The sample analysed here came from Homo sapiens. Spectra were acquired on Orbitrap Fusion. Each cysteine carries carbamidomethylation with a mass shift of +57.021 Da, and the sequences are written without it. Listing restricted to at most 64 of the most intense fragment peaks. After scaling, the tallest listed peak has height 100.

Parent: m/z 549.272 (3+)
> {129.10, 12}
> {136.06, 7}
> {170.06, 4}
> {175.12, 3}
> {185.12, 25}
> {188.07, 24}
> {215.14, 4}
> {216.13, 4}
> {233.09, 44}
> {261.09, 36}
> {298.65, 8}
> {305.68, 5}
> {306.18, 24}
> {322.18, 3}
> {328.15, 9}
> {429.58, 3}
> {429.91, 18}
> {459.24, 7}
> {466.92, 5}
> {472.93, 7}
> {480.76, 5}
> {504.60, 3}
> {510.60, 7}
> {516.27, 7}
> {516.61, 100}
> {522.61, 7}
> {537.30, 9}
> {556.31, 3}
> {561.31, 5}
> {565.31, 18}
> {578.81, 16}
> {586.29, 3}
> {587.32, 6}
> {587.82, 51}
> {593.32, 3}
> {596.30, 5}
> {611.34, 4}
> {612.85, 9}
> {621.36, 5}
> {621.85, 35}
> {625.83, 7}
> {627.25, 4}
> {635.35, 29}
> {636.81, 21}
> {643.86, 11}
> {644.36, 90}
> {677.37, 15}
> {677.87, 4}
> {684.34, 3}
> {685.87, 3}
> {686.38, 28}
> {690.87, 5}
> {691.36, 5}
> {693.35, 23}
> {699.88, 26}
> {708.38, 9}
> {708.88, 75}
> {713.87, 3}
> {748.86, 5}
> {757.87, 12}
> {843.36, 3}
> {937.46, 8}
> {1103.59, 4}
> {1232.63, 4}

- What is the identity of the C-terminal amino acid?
  Arginine, symbol R.

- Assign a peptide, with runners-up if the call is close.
  MEITIR[Label:13C(6)15N(4)]NS[Phospho]PYR[Label:13C(6)15N(4)]R[Label:13C(6)15N(4)] (0.99)

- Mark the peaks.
  185.12 [y1] | 611.34 [y4] | 306.18 [y4++] | 586.29 [y8++] | 636.81 [y9++] | 693.35 [y10++] | 757.87 [y11++] | 261.09 [b2] | 593.32 [y4-H2O] | 480.76 [y7-H3PO4++] | 537.30 [y8-H3PO4++] | 587.82 [y9-H3PO4++] | 644.36 [y10-H3PO4++] | 684.34 [y10-H2O++] | 708.88 [y11-H3PO4++] | 748.86 [y11-H2O++] | 937.46 [b8-H3PO4] | 233.09 [a2] | 516.61 [precursor-H3PO4+++] | 215.14 [internal-IT]

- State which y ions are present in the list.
  y1, y4, y8, y9, y10 and y11.

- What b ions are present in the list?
  b2.

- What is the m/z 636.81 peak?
  The peak at m/z 636.81 is y9++: the last 9 residues (TIRNSPYRR), charge 2+.